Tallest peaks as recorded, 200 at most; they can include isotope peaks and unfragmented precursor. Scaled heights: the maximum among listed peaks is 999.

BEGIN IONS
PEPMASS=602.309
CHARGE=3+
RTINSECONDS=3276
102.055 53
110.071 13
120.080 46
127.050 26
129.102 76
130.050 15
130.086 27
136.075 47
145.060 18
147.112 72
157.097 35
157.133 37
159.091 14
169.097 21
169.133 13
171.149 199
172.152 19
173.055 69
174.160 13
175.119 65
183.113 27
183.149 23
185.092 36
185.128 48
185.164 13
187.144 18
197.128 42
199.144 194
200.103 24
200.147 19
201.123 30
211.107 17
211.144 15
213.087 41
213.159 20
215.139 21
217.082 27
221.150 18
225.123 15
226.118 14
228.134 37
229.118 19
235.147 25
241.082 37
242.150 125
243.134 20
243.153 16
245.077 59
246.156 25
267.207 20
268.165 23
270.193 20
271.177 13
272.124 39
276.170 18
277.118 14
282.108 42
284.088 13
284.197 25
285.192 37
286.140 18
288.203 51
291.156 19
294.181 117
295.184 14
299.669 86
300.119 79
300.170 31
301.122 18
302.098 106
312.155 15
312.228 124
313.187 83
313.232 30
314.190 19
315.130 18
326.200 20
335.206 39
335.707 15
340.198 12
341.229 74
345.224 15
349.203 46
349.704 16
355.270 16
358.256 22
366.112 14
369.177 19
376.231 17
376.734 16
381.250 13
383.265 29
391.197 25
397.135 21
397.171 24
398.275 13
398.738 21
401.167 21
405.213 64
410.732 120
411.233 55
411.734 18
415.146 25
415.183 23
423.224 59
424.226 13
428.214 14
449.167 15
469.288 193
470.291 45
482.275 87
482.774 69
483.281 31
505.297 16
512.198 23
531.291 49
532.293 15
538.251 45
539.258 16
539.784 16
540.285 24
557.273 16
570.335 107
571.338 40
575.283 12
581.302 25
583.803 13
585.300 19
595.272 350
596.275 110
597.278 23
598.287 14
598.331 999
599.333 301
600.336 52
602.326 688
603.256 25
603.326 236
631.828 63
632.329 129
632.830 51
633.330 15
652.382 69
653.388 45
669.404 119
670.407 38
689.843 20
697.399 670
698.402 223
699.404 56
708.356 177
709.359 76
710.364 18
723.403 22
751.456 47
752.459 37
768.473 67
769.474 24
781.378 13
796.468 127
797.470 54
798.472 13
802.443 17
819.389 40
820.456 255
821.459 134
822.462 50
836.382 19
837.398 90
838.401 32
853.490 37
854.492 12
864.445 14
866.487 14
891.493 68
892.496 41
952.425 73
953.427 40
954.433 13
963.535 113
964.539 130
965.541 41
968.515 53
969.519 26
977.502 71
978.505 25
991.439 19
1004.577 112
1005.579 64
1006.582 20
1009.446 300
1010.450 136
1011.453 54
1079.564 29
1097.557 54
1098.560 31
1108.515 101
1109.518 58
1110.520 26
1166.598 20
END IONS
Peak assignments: no assignments
Call: unassigned

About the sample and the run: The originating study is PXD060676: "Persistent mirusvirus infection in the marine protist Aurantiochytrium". Sample details: organism: Aurantiochytrium limacinum; strain: ATCC MYA-1381. The proteins underwent trypsin digestion. Data were collected with HCD fragmentation on Orbitrap Fusion Lumos.